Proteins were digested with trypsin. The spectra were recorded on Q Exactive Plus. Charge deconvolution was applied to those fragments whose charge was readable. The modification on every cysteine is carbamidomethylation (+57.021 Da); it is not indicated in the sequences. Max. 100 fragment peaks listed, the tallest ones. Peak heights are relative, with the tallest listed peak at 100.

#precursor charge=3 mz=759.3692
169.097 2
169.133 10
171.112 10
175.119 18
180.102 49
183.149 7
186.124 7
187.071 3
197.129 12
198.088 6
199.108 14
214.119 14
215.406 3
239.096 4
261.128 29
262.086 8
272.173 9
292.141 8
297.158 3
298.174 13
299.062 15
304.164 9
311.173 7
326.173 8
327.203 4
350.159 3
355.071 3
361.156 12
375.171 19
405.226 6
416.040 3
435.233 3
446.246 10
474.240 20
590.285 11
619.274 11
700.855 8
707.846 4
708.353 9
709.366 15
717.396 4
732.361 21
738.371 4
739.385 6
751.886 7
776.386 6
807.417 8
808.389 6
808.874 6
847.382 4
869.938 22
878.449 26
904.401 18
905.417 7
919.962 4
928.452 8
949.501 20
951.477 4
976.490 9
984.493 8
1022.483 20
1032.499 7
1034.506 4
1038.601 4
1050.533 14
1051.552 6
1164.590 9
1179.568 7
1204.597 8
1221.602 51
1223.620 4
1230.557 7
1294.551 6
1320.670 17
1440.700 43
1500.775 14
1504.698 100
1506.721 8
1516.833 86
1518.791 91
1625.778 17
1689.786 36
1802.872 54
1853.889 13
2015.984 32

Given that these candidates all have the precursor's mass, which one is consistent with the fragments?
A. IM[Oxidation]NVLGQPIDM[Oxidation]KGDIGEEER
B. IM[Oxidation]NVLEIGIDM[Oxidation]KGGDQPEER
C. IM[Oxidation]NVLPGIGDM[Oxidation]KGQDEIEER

Answer: A

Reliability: 99%
Fragment annotation: 1504.698 = y13, 1802.872 = y16, 1440.700 = y13-CH4SO, 1689.786 = y15, 2015.984 = y18, 261.128 = b2, 732.361 = y6, 474.240 = b4, 375.171 = b3, 175.119 = y1, 904.401 = y8, 1625.778 = y15-CH4SO, 197.129 = b2-CH4SO, 361.156 = internal M[Oxidation]NV, 619.274 = y5, 446.246 = a4, 304.164 = y2, 326.173 = internal PID, 311.173 = b3-CH4SO, 1032.499 = y9, 1294.551 = y11, 951.477 = y17 2+, 847.382 = y7, 327.203 = internal NVL